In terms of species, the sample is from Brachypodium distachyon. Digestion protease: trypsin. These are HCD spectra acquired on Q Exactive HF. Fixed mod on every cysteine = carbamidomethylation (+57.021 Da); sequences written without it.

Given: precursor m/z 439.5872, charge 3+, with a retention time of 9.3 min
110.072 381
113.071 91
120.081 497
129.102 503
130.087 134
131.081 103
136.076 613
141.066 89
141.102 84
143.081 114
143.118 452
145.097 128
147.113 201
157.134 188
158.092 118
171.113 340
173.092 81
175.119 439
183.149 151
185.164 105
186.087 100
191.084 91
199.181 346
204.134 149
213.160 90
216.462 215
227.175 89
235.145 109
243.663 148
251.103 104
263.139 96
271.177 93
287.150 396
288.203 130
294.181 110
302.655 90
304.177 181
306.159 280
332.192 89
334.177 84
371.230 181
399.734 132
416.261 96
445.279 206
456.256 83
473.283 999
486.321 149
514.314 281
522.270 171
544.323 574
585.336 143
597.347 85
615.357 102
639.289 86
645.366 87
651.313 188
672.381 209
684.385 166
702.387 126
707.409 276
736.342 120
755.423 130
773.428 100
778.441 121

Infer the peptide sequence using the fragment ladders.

A neutral mass of 1315.740 Da follows from the precursor at m/z 439.5872 with charge 3+.

y ladder as read from the C-terminus, with water plus a proton (19.018) as the base:
y1 175.119: +156.101 = R
y2 288.203: +113.084 = L/I
y3 416.261: +128.058 = Q
y4 473.283: +57.022 = G
y5 544.323: +71.040 = A
y6 645.366: +101.043 = T
y7 702.387: +57.021 = G
How far from the last y ion to MH+? 614.36 = an unassigned stretch

Here is the b series, read from the N-terminus and starting from a proton (1.007):
b2 304.177: +303.170 = possibly F + R
b4 514.314: +210.137 = possibly L/I + P
b5 615.357: +101.043 = T
b6 672.381: +57.024 = G
b7 773.428: +101.047 = T

Together the steps give [gap 303.170][gap 210.137]TGTAGQLR, with each open stretch written as its mass. L stands for leucine or isoleucine, which have the same mass.

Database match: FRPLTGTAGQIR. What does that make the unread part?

303.170 = FR (calculated 303.170)
210.137 = PL (calculated 210.137)
Peptide mass: 1315.736 Da (calculated).

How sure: 99%
Peak annotations:
imm. F: 120.081
y1-NH3: 158.092
y1: 175.119
y2-NH3: 271.177
b2-NH3: 287.150
y2: 288.203
b2: 304.177
y3: 416.261
y4-NH3: 456.256
y4: 473.283
a4: 486.321
b4: 514.314
y5: 544.323
y11++: 585.336
b5-H2O: 597.347
b5: 615.357
y6: 645.366
b6: 672.381
y7-H2O: 684.385
y7: 702.387
b7-H2O: 755.423
b7: 773.428